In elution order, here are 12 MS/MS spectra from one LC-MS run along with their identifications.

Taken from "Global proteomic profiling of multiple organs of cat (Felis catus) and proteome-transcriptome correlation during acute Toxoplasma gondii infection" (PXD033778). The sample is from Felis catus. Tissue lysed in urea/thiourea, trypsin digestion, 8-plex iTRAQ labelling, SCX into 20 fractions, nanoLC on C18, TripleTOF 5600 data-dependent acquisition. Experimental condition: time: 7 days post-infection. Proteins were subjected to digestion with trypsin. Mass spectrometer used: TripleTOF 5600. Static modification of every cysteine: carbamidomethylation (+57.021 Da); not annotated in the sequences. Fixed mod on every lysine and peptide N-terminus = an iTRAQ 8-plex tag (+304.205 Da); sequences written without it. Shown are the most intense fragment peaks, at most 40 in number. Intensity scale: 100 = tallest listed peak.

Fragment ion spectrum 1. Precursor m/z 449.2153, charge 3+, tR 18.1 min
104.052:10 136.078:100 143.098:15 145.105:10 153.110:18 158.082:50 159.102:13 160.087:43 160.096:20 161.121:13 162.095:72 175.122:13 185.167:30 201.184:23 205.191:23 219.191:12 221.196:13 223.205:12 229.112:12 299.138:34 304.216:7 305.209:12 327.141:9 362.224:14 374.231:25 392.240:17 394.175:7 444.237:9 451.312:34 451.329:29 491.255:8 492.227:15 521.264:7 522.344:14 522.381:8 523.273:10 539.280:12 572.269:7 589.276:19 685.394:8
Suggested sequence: SM(ox)MSPMADR (0.90)
Matched intensity: 11%
Ion assignments: y5 (589.276), b1 (392.240), y4 (492.227), y1 (175.122), b2 (539.280), M immonium (104.052), b2-H2O (521.264)

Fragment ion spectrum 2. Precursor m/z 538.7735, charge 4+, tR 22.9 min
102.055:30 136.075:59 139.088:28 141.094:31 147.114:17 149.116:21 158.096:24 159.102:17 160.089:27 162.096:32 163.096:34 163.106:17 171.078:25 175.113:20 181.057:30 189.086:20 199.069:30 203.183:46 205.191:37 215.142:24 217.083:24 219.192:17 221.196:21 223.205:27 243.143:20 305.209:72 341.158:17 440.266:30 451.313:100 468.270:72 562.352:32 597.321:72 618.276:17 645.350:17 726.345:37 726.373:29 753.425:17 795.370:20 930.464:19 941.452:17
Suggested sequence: YEESQSELESSQK (0.90)
Matched intensity: 34%
Ion assignments: y1 (451.313), b2 (597.321), b1 (468.270), Y immonium (136.075), y2-NH3 (562.352), E immonium (102.055), b3 (726.373), b4-H2O (795.370), b5 (941.452)

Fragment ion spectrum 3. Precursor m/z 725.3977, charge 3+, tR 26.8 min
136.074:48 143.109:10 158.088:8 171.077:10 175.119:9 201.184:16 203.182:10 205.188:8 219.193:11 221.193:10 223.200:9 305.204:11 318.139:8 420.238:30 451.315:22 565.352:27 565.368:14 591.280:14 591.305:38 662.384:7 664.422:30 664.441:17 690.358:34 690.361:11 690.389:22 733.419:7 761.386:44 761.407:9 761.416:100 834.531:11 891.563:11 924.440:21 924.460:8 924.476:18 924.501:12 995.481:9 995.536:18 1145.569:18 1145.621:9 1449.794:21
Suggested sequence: NGNVAYATSTGGIVNK (0.90)
Matched intensity: 18%
Ion assignments: Y immonium (136.074), y3 (664.422), y1 (451.315), y2 (565.368), y5 (834.531), y6 (891.563)

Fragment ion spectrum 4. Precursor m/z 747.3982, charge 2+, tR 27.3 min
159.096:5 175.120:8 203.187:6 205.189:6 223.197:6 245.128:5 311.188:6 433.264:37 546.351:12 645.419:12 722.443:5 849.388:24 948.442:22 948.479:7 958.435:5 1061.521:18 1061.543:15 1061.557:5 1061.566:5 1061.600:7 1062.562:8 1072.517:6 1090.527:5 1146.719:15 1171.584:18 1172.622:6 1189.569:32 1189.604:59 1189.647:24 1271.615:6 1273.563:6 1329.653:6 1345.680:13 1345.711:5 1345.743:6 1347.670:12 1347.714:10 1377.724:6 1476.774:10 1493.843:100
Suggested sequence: QLVGTNEWSR (0.90)
Matched intensity: 24%
Ion assignments: b1 (433.264), y7 (849.388), y8 (948.442), y9 (1061.543), b2 (546.351), b3 (645.419), y1 (175.120), y2-NH3 (245.128)

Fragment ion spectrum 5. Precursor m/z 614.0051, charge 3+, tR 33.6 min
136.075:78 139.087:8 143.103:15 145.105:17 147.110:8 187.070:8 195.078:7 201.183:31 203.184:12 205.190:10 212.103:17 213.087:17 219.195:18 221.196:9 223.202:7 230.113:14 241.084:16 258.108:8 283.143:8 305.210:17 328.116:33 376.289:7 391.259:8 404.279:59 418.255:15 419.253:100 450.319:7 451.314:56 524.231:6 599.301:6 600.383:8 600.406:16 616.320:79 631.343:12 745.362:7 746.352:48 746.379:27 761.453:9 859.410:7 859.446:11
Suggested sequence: VPVVAPNAGDPWTGR (0.90)
Matched intensity: 23%
Ion assignments: y5 (616.320), b1 (404.279), cleaved tag (305.210), b3 (600.406), y8 (859.410), a1 (376.289), y5-NH3 (599.301)

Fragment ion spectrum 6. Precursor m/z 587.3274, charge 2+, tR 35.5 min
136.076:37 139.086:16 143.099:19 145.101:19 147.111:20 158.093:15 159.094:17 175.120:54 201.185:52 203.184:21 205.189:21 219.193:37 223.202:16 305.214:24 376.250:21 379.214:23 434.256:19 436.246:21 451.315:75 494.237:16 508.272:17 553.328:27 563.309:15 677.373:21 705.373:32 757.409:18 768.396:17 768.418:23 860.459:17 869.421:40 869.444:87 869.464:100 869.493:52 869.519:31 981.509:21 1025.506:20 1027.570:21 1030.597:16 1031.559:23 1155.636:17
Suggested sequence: TFLEGFR (0.90)
Matched intensity: 14%
Ion assignments: y1 (175.120), b2 (553.328), cleaved tag (305.214), y3 (379.214), y6 (768.396), y1-NH3 (158.093)

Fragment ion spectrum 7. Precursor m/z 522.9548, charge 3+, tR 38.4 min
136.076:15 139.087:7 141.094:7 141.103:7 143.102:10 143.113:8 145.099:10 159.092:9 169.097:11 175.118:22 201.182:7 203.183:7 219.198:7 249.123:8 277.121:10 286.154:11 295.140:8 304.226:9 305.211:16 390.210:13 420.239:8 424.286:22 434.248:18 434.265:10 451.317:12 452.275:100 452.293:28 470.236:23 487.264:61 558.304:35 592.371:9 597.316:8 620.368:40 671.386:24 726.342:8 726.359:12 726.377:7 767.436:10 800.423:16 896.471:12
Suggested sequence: FPAFELAPSQR (0.99)
Matched intensity: 65%
Ion assignments: b1 (452.275), y4 (487.264), b3 (620.368), y5 (558.304), y6 (671.386), y4-NH3 (470.236), a1 (424.286), y1 (175.118), cleaved tag (305.211), y7 (800.423), y3 (390.210), b5 (896.471), y2-NH3 (286.154), PA internal (169.097), b4 (767.436), a3 (592.371), PA-CO internal (141.103)

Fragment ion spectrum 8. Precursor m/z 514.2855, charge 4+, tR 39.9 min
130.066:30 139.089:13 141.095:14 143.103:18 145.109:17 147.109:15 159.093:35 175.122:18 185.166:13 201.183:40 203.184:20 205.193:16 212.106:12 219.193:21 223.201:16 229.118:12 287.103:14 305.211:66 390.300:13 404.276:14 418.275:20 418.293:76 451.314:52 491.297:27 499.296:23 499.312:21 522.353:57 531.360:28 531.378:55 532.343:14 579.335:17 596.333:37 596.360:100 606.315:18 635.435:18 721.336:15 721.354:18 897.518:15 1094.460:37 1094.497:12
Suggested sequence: WDDSGNDIIVLAK (0.99)
Matched intensity: 30%
Ion assignments: cleaved tag (305.211), y2 (522.353), y1 (451.314), b7 (1094.460), W immonium (159.093), b1 (491.297), b2 (606.315), y3 (635.435), b3 (721.336)

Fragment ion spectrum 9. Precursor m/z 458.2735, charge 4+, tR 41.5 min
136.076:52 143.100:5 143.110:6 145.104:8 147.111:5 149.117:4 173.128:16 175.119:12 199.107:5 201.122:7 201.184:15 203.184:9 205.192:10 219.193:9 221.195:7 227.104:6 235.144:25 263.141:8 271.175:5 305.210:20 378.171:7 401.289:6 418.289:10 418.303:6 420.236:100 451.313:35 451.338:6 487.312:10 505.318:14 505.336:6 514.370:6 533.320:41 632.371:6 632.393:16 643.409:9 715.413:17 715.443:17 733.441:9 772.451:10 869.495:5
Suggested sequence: DLVTVYVDAVK (0.99)
Matched intensity: 56%
Ion assignments: b1 (420.236), Y immonium (136.076), b2 (533.320), y1 (451.313), cleaved tag (305.210), b4-H2O (715.413), VT-CO internal (173.128), b3 (632.393), b4 (733.441), VT internal (201.122), a2 (505.336)

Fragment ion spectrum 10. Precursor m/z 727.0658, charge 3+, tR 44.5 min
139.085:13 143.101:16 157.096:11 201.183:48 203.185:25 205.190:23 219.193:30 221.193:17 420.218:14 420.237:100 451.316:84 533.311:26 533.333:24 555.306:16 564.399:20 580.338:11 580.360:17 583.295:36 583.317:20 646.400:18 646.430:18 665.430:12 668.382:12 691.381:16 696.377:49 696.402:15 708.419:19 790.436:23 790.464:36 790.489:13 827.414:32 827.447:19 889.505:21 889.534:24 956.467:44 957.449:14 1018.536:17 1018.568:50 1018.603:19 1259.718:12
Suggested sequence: DYIMEPSIFNTLK (0.99)
Matched intensity: 40%
Ion assignments: b1 (420.237), y1 (451.316), b3 (696.377), b5 (956.467), b2 (583.295), b4 (827.414), y11-NH3++ (790.436), y2 (564.399), a2 (555.306), a3 (668.382)

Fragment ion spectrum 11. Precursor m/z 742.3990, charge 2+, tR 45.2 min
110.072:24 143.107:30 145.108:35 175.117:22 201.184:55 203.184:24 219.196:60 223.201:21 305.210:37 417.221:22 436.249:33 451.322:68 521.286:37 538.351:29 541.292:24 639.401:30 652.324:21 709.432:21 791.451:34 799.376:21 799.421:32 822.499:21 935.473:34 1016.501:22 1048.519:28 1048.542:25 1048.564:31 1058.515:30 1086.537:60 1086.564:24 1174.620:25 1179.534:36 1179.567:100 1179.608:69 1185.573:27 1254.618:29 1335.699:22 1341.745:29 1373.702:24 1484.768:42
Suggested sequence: MLELFEQNR (0.90)
Matched intensity: 15%
Ion assignments: cleaved tag (305.210), b4 (791.451), y7 (935.473), b1 (436.249), y8 (1048.542), y1 (175.117), y3 (417.221)

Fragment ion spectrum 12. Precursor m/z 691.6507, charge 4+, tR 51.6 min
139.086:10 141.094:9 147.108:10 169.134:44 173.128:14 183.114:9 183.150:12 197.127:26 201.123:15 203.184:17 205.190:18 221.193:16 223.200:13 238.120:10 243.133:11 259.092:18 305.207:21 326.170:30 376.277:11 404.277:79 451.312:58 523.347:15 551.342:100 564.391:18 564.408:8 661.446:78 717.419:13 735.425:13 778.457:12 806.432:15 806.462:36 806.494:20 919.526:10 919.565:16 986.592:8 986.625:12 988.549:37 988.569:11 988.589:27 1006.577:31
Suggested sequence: VFPSALSIEEISSLPVEPLK (0.99)
Matched intensity: 70%
Ion assignments: b2 (551.342), b1 (404.277), y3 (661.446), y1 (451.312), PV-CO internal (169.134), b5 (806.462), b7 (1006.577), PVE internal (326.170), PV internal (197.127), cleaved tag (305.207), EE internal (259.092), y2 (564.391), LS internal (201.123), a2 (523.347), LS-CO internal (173.128), b4 (735.425), b4-H2O (717.419), y6 (986.625), IE internal (243.133), a1 (376.277), b7-H2O (988.569)